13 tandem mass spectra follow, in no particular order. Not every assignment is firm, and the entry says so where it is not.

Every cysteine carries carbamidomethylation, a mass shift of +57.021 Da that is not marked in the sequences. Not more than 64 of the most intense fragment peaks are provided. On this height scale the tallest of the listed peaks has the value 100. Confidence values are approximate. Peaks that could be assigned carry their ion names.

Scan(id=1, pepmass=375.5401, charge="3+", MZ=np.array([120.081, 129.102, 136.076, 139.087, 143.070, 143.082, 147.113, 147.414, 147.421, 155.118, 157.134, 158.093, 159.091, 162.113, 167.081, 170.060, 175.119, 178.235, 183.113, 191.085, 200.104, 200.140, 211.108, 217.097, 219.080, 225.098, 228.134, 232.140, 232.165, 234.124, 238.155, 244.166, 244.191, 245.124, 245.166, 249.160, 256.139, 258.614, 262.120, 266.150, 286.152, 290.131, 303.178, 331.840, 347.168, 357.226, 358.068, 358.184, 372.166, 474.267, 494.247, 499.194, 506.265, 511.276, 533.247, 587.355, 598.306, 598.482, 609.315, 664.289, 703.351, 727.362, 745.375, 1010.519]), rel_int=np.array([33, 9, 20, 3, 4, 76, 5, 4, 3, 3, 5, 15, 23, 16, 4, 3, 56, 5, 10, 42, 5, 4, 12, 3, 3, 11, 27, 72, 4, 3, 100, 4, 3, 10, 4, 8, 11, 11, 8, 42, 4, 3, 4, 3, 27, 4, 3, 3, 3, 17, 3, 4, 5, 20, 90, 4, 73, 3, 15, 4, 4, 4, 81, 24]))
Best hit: no peptide assigned

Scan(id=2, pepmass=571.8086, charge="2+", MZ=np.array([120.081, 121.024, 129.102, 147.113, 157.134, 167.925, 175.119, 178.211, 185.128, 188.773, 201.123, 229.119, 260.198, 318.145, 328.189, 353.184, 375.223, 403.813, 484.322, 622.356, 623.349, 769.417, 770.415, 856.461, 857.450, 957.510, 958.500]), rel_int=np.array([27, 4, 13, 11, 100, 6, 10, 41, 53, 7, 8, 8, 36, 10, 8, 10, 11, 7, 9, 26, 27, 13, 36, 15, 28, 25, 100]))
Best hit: no confident match

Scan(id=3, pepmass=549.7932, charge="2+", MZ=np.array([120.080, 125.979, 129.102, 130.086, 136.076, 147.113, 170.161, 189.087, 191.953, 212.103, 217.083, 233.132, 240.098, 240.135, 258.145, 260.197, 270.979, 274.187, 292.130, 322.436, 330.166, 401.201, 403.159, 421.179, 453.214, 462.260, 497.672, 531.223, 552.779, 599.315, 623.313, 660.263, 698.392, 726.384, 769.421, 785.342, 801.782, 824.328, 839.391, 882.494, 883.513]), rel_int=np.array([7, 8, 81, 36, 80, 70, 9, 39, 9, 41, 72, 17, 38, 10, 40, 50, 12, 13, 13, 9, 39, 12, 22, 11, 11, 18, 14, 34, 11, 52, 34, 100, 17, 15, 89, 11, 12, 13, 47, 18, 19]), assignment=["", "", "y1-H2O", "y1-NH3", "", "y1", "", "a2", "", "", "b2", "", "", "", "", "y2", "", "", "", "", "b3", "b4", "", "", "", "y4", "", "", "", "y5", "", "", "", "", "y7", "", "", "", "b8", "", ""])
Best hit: SEIAVHSDIK (confidence 0.90)
Theoretical neutral mass: 1097.5717 Da; Order not shown by the fragments: S1-E2, S7-D8

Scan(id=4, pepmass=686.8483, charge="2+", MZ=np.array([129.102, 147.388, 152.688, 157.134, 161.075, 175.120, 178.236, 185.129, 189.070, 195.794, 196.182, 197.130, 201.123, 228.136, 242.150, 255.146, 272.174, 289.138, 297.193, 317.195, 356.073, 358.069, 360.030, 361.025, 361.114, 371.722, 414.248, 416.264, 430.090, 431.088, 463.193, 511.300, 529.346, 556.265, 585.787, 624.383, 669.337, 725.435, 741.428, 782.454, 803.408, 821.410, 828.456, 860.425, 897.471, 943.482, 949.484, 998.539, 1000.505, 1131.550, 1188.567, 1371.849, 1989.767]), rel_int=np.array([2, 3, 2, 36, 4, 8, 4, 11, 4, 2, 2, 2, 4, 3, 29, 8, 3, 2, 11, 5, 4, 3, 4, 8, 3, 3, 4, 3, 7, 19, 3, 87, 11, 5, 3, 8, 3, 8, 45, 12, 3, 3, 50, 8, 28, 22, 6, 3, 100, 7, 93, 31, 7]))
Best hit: no peptide assigned

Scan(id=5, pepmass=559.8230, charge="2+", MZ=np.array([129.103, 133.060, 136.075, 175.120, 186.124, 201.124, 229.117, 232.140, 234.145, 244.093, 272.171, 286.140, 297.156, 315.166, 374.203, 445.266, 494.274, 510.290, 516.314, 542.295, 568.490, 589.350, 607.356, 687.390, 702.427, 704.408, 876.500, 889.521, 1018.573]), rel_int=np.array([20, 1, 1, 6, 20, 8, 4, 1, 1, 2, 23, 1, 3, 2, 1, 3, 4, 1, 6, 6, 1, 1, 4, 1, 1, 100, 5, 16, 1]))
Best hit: unknown

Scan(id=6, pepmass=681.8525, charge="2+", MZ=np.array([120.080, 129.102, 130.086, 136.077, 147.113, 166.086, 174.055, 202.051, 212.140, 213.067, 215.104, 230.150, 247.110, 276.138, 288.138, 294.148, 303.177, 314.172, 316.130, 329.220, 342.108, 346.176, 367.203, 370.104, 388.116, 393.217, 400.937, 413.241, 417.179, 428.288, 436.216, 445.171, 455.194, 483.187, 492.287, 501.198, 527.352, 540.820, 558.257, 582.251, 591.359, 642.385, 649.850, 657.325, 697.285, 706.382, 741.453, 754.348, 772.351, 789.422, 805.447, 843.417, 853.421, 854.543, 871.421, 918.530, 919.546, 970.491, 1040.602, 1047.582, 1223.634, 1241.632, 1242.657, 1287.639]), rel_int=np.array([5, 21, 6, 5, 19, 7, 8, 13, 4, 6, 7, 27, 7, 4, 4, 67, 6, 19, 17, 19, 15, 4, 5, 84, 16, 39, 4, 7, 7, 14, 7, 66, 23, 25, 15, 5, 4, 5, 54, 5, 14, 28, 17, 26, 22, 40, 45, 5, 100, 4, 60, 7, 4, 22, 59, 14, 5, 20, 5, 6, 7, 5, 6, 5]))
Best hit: no peptide assigned

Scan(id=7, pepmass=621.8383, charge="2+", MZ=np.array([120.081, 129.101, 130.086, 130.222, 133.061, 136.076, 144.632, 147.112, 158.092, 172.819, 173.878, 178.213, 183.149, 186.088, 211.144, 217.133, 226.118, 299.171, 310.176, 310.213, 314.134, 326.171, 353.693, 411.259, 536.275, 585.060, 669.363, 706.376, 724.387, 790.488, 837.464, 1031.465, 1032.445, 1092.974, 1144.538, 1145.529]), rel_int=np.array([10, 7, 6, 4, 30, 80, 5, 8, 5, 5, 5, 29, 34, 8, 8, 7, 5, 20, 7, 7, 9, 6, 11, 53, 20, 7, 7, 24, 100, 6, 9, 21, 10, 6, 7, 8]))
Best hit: no peptide assigned

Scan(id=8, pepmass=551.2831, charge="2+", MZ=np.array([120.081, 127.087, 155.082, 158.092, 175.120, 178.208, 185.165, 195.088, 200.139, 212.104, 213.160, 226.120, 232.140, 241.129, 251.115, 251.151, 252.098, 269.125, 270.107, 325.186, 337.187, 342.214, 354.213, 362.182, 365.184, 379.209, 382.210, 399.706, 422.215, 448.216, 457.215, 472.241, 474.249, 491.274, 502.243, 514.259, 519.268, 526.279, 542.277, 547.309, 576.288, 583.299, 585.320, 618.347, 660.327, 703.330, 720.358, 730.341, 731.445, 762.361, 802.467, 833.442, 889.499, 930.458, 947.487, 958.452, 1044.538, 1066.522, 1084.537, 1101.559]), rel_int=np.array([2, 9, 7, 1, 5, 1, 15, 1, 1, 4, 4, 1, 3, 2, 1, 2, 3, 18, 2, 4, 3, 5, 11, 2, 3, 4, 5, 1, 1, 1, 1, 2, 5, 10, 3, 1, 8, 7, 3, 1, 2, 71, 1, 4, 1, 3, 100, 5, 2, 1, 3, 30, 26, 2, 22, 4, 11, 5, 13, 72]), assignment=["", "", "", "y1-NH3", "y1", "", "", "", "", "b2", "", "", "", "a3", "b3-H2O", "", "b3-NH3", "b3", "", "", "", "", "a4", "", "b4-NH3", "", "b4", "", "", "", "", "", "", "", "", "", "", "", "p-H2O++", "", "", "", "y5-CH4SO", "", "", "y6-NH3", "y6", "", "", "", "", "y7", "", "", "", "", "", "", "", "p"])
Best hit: NPGLARGNM[+15.9949]R (confidence 0.45); another sequence or form (confidence 0.55)

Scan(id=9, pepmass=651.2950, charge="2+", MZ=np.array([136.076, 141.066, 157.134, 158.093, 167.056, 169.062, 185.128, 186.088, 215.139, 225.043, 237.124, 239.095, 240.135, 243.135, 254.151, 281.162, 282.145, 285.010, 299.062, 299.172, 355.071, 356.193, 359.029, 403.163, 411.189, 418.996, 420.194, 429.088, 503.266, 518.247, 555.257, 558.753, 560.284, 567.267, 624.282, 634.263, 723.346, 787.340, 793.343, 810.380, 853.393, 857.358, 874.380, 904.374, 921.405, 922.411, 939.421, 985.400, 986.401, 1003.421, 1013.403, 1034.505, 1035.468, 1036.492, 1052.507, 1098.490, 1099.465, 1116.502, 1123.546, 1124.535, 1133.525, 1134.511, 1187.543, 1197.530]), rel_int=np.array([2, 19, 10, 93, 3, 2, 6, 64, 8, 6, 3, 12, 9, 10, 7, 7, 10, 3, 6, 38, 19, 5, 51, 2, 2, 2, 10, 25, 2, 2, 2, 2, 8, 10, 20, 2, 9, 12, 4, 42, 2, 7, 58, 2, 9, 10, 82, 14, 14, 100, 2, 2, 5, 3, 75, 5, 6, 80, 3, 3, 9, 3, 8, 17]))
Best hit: no reliable match

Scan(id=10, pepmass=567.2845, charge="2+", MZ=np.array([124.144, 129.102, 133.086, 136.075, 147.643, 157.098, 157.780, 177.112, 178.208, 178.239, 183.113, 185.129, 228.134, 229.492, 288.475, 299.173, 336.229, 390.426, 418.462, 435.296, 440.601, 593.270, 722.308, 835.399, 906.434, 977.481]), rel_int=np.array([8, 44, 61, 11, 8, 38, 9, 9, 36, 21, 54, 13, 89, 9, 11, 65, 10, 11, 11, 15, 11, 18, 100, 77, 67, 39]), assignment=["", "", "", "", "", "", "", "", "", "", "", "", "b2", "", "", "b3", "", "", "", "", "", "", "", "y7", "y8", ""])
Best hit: VQAAAEM[+15.9949]ELR (confidence 0.30); another sequence or form (confidence 0.70)

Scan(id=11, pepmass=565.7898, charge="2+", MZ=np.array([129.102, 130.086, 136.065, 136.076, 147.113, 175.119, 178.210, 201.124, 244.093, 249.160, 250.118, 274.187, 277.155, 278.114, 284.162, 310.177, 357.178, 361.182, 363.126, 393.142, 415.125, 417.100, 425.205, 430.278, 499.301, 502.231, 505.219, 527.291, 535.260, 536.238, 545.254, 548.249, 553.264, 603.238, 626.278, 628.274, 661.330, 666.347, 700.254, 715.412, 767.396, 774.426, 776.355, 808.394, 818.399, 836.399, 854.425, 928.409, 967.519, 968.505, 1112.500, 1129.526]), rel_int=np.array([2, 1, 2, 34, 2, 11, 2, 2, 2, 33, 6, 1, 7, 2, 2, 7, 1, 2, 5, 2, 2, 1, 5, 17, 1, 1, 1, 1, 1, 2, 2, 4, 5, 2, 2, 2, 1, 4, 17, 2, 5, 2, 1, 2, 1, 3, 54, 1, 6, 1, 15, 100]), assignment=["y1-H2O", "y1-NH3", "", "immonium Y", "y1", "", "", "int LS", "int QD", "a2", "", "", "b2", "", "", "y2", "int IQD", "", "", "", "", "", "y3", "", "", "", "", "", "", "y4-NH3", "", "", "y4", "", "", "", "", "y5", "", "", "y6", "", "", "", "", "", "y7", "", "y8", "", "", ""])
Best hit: YLSTIQDYK (confidence 0.99)
Theoretical neutral mass: 1129.5655 Da; Taxon: Trichoplusia ni; Order not shown by the fragments: none

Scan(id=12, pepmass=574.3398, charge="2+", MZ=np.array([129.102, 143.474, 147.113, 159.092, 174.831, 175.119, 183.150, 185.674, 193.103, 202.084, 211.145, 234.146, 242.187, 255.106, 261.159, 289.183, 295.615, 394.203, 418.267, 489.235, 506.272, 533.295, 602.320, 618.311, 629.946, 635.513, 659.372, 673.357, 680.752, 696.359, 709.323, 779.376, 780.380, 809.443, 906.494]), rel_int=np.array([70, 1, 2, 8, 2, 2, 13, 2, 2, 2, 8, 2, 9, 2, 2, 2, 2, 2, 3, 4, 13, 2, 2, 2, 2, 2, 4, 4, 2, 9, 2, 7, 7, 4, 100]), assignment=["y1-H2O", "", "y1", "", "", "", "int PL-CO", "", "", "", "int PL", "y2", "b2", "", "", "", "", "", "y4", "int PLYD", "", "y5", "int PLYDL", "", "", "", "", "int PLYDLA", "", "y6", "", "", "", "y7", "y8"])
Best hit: IKPLYDLASK (confidence 0.99)
Theoretical neutral mass: 1146.6649 Da; Taxon: Trichoplusia ni; Order not shown by the fragments: I1-K2, L7-A8

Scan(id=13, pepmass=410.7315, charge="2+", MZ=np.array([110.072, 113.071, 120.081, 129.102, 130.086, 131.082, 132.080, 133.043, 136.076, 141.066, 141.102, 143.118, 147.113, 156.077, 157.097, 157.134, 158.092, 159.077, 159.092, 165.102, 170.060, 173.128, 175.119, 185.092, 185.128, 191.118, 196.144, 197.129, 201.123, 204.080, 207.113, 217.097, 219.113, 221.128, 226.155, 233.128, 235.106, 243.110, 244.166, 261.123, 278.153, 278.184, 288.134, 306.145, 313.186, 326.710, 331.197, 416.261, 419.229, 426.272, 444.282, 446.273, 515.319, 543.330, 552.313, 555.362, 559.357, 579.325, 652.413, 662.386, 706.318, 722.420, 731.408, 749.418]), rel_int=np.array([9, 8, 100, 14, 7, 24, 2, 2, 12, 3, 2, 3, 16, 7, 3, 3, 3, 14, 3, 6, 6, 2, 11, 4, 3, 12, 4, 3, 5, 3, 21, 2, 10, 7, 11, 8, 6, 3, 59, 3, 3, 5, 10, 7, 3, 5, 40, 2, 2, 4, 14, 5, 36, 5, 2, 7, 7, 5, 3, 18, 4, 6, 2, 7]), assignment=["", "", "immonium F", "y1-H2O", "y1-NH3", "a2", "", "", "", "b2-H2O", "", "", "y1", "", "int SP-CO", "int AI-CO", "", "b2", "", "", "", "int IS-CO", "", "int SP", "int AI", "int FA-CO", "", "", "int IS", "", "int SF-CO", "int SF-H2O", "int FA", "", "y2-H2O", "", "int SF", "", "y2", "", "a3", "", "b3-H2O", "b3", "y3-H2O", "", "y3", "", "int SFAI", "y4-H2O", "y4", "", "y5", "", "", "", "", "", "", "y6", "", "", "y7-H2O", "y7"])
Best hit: ASFAISPK (confidence 0.99)
Theoretical neutral mass: 819.4491 Da; Order not shown by the fragments: none

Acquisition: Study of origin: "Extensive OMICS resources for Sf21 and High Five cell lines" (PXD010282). Organisms in this study: Spodoptera frugiperda and Trichoplusia ni. Cell pellets lysed by sonication in RapiGest, reduced/alkylated, TCA precipitated, LysC/trypsin digested, HLB desalted, offline high-pH RP fractionation into 10 pooled fractions; nanoLC-MS/MS DDA HCD on Orbitrap Fusion Lumos. Cleaved with trypsin. Fragments with a clear isotope pattern were recalculated as singly charged ions.